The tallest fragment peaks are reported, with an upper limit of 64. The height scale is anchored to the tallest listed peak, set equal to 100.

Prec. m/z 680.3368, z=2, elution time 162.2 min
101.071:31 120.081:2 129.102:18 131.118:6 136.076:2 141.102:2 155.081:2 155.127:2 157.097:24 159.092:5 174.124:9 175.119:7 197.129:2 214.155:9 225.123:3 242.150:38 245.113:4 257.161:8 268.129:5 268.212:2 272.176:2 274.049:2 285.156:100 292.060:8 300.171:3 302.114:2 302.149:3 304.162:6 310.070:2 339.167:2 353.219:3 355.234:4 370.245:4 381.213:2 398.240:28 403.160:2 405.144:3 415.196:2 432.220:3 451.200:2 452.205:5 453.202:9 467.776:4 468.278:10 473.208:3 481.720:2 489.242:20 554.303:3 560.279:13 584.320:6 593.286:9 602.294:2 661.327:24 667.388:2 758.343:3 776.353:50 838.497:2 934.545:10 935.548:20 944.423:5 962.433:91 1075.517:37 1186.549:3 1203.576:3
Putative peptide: [Carbamyl]-LQLWDTAGQER, 40%; alternatively [Carbamyl]-LQIWDTAGQER, 40%; alternatively [Carbamyl]-IQIWDTAGQER, 10%; alternatively [Carbamyl]-IQLWDTAGQER, 10%
Mass alone cannot separate the I and L versions.
Assignments for the leading candidate: {"y1": 175.119, "y2": 304.162, "y3": 432.220, "y4": 489.242, "y5": 560.279, "y6": 661.327, "y7": 776.353, "y8": 962.433, "y8^2": 481.720, "y9": 1075.517, "y10": 1203.576, "y10^2": 602.294, "b1": 157.097, "b2": 285.156, "b3": 398.240, "b4": 584.320, "y3-NH3": 415.196, "y7-H2O": 758.343, "y8-H2O": 944.423, "y8-NH3^2": 473.208, "y10-NH3": 1186.549, "y10-H2O^2": 593.286, "b2-NH3": 268.129, "b3-NH3": 381.213, "a1": 129.102, "a2": 257.161, "a3": 370.245, "internal-QL-CO": 214.155, "internal-QL": 242.150, "internal-LW-CO": 272.176, "internal-LW": 300.171, "internal-WD": 302.114, "internal-WDT": 403.160, "immonium Q": 101.071, "immonium W": 159.092}

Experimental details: The sample was sourced from Homo sapiens. Experimental condition: material: cells; strain: 143B.TK- and its rho0 derivative (mixed); method: SILAC labelling, Q Exactive; silac mix: rho0 cells versus parental 143B.TK- cells. The protease here was trypsin. Fragmentation was done with HCD.